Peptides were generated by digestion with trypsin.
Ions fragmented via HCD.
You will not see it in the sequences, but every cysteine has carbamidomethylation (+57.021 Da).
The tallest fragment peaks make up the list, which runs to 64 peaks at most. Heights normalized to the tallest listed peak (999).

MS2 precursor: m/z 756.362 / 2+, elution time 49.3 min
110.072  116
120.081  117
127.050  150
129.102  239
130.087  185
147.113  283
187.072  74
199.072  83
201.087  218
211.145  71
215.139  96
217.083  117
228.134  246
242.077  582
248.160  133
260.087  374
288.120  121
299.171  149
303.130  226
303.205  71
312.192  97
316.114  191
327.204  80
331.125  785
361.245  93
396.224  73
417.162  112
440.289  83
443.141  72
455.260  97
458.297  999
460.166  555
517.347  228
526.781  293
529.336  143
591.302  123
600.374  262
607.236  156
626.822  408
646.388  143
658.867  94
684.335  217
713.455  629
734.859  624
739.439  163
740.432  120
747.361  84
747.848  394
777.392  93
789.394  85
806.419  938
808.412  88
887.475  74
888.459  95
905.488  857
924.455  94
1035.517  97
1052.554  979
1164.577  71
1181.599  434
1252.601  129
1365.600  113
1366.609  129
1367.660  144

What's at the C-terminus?
That is lysine (K).

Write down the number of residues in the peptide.
12 residues long.

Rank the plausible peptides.
- (carb)-TDAEFVCERTLK (firm, 98%)

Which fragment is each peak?
immonium F at 120.08 | y1-H2O at 129.10 | y1-NH3 at 130.09 | y1 at 147.11 | int. DA at 187.07 | int. AE at 201.09 | int. TL at 215.14 | b2-H2O at 242.08 | b2 at 260.09 | a3 at 303.13 | int. DAE at 316.11 | b3 at 331.13 | y3 at 361.25 | b4 at 460.17 | y4 at 517.35 | y8++ at 526.78 | y9++ at 591.30 | b5 at 607.24 | y10++ at 626.82 | y5 at 646.39 | y11++ at 684.34 | parent-H2O++ at 747.36 | parent-NH3++ at 747.85 | y6-NH3 at 789.39 | y6 at 806.42 | y7-H2O at 887.48 | y7-NH3 at 888.46 | y7 at 905.49 | y8 at 1052.55 | y9-NH3 at 1164.58 | y9 at 1181.60 | b11 at 1365.60 | b11 M+1 at 1366.61 | y11 at 1367.66